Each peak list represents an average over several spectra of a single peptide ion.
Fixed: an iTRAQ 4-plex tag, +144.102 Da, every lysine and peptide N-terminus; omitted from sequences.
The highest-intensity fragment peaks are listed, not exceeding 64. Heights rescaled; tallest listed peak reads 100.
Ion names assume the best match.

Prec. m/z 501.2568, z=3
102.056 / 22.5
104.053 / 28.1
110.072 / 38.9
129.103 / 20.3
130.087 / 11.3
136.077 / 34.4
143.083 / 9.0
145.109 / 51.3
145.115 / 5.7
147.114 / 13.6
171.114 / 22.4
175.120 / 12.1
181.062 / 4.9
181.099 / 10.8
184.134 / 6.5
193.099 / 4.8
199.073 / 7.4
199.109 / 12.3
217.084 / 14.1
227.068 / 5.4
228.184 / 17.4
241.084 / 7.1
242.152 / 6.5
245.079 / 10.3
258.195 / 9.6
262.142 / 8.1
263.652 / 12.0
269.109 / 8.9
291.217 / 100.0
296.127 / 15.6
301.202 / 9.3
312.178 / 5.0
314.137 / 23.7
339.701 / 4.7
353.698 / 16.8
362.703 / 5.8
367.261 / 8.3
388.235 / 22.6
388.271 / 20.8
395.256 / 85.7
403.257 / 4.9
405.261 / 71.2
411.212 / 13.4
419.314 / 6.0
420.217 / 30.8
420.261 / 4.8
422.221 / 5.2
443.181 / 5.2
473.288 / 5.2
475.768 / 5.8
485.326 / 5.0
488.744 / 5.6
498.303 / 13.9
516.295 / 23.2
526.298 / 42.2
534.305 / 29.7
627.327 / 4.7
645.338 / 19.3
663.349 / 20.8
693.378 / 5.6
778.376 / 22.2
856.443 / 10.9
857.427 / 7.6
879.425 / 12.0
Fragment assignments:
* 291.22 = y(1)
* 405.26 = y(2)
* 534.31 = y(3)
* 663.35 = y(4)
* 778.38 = y(5)
* 879.43 = y(6)
* 488.74 = y(7)(2+)
* 258.20 = b(1)
* 395.26 = b(2)
* 526.30 = b(3)
* 263.65 = b(3)(2+)
* 312.18 = b(4)(2+)
* 362.70 = b(5)(2+)
* 420.22 = b(6)(2+)
* 388.24 = y(2)-NH3
* 516.30 = y(3)-H2O
* 645.34 = y(4)-H2O
* 353.70 = b(5)-H2O(2+)
* 411.21 = b(6)-H2O(2+)
* 367.26 = a(2)
* 498.30 = a(3)
* 171.11 = internal PT-CO
* 181.10 = internal PT-H2O
* 199.07 = internal TD-H2O
* 199.11 = internal PT
* 217.08 = internal TD
* 227.07 = internal DE-H2O
* 245.08 = internal DE
* 269.11 = internal HM
* 296.13 = internal PTD-H2O
* 314.14 = internal PTD
* 443.18 = internal PTDE
* 102.06 = E immonium
* 104.05 = M immonium
* 110.07 = H immonium
* 145.11 = cleaved tag
Rank 1: IHMPTDEENK (prob. 0.99)
PTMs: only the fixed ones | Bonds covered: 9 of 9 | Stretches of unproven order: none

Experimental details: The sample is from Plasmodium falciparum. Spectra were acquired by HCD fragmentation.